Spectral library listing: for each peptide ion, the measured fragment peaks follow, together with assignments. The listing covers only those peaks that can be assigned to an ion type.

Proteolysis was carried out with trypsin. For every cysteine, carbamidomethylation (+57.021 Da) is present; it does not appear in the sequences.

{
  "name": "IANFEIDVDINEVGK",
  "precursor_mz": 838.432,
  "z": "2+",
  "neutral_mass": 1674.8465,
  "mass": [120.0808, 129.1021, 157.1332, 185.1282, 186.0871, 204.1340, 234.1233, 262.1181, 277.1177, 299.1708, 303.2021, 333.1553, 343.1609, 390.2016, 391.1602, 418.2434, 446.2377, 462.1977, 546.2874, 558.2548, 575.2821, 659.3701, 774.3979, 873.4647, 988.4924, 1101.5759, 1230.6183, 1377.6847],
  "abundance": [168, 177, 242, 487, 163, 311, 442, 366, 240, 785, 231, 154, 130, 152, 378, 218, 124, 210, 421, 215, 176, 335, 497, 362, 1000, 911, 594, 232],
  "assignment": ["imm. F", "y1-H2O+", "a2+", "b2+", "int(AN)", "y2+", "int(NF-CO)", "int(NF)", "int(FE)", "b3+", "y3+", "int(ANF)", "int(DIN)", "int(FEI)", "int(NFE)", "a4+", "b4+", "int(ANFE)", "y5+", "b5-NH3+", "b5+", "y6+", "y7+", "y8+", "y9+", "y10+", "y11+", "y12+"]
}
ID confidence: confident

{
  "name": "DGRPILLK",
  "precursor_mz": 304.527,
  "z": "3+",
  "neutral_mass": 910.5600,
  "mass": [129.1022, 130.0862, 147.1126, 242.1858, 260.1964, 329.1542, 373.2800, 398.7729, 424.2655, 511.2941, 539.2919],
  "abundance": [975, 618, 1000, 112, 341, 256, 149, 333, 132, 78, 143],
  "assignment": ["y1-H2O+", "y1-NH3+", "y1+", "y2-H2O+", "y2+", "b3+", "y3+", "y7++", "int(GRPI)", "a5+", "b5+"]
}
ID confidence: confident